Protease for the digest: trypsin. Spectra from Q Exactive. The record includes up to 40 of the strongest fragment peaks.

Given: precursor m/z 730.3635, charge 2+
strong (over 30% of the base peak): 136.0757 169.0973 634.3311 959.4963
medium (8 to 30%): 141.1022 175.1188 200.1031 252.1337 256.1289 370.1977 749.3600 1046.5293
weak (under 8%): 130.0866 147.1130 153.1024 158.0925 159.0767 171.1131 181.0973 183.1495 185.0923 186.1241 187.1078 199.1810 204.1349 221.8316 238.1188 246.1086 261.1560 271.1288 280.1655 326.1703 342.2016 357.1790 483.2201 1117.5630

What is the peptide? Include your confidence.
SGTPASPIDPFQSR
Confidence: very strong

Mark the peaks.
141.10 [int. PA-28], 158.09 [y1-17], 159.08 [int. GT], 169.10 [int. PA], 175.12 [y1], 185.09 [int. SP], 238.12 [int. GTP-18], 246.11 [b3], 256.13 [int. GTP], 326.17 [int. PID], 357.18 [int. TPAS], 483.22 [b6-18], 634.33 [y5], 749.36 [y6], 959.50 [y8], 1046.53 [y9], 1117.56 [y10]

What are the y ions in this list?
y1, y5, y6, y8, y9 and y10.

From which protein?
E3 ubiquitin-protein ligase TRIM47 (TRIM47, F6YJP4), residues 578 to 591.